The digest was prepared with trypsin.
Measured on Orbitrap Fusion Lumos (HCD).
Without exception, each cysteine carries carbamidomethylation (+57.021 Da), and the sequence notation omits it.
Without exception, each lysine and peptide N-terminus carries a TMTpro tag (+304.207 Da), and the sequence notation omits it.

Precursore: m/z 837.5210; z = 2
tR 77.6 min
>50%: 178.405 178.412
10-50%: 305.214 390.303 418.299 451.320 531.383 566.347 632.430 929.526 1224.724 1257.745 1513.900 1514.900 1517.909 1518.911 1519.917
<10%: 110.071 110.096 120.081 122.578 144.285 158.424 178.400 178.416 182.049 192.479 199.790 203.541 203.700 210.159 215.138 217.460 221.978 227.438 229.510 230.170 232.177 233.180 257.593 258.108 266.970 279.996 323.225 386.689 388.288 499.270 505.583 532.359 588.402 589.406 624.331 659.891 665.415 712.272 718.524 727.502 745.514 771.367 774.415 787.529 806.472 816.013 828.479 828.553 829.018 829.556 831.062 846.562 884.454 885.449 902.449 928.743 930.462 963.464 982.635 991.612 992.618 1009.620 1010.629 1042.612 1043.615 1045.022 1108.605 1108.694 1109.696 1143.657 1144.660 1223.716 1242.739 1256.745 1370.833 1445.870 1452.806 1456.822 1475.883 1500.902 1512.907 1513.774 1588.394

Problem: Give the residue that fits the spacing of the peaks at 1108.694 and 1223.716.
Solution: It works out to 115.022, which fits aspartate (D) (residue mass 115.027).

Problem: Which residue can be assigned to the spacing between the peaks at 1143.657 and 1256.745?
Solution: Gap: 113.088 | Match: leucine or isoleucine (L/I) | Residue mass: 113.084

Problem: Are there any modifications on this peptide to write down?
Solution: The answer is no.

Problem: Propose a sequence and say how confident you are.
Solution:
  ILTLTYVDK (0.99)

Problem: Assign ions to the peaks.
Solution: 305.214 [cleaved tag], 390.303 [a_1], 418.299 [b_1], 451.320 [y_1], 531.383 [b_2], 566.347 [y_2], 632.430 [b_3], 665.415 [y_3], 727.502 [b_4-H2O], 745.514 [b_4], 828.479 [y_4], 828.553 [b_5-H2O], 846.562 [b_5], 929.526 [y_5], 991.612 [b_6-H2O], 1009.620 [b_6], 1042.612 [y_6], 1108.694 [b_7], 1143.657 [y_7], 1223.716 [b_8], 1256.745 [y_8]